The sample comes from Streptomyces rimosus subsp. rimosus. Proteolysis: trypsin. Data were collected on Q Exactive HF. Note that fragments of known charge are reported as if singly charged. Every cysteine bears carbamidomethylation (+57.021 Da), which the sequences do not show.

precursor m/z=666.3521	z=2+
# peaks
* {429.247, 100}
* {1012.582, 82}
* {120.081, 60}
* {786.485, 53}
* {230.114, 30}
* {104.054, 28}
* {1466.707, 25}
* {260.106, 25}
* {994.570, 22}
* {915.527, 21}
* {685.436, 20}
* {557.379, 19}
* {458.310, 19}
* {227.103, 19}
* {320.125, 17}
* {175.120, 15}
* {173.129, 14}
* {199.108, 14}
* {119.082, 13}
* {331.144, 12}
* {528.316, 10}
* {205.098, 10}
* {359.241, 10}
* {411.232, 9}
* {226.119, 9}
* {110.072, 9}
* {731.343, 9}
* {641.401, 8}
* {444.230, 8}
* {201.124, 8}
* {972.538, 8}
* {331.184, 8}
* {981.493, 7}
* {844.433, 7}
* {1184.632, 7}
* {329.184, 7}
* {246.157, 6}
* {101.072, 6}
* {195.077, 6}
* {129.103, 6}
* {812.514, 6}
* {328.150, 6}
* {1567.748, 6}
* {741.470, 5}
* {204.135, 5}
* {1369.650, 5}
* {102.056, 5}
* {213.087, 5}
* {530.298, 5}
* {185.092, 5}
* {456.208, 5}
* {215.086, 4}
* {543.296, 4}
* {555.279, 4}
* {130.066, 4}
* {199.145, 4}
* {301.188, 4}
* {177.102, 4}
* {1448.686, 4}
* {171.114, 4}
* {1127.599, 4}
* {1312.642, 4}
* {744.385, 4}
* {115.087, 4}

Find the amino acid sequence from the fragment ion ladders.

The precursor at m/z 666.3521, charge 2+, has a neutral mass of 1330.690 Da.

y ladder from the C-terminus, baseline water + proton = 19.018:
y1 175.120: +156.102 = R
y2 246.157: +71.037 = A
y3 359.241: +113.084 = L/I
y4 458.310: +99.069 = V
y5 557.379: +99.069 = V
y6 685.436: +128.057 = Q
y7 786.485: +101.049 = T
y8 915.527: +129.042 = E
y9 1012.582: +97.055 = P
y10 1127.599: +115.017 = D
y11 1184.632: +57.033 = G
Difference between MH+ and the last y ion: 147.06 = F

From a start of one proton (1.007), the b ions read from the N-terminal end:
b2 205.098: +204.091 = possibly F + G
b3 320.125: +115.027 = D

It matches FGDPETQVVLAR, which is 1330.688 Da by calculation. The mass differences alone cannot distinguish L from I.

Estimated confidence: secure, 99%
Assignments: 175.120 = y1; 246.157 = y2; 359.241 = y3; 458.310 = y4; 557.379 = y5; 685.436 = y6; 786.485 = y7; 915.527 = y8; 1012.582 = y9; 1127.599 = y10; 1184.632 = y11; 205.098 = b2; 320.125 = b3; 994.570 = y9-H2O; 177.102 = a2; 185.092 = DP-CO internal; 199.108 = PE-CO internal; 199.145 = VV internal; 213.087 = DP internal; 227.103 = PE internal; 230.114 = TQ internal; 328.150 = PET internal; 329.184 = TQV internal; 456.208 = PETQ internal; 555.279 = PETQV internal; 101.072 = Q immonium; 102.056 = E immonium; 120.081 = F immonium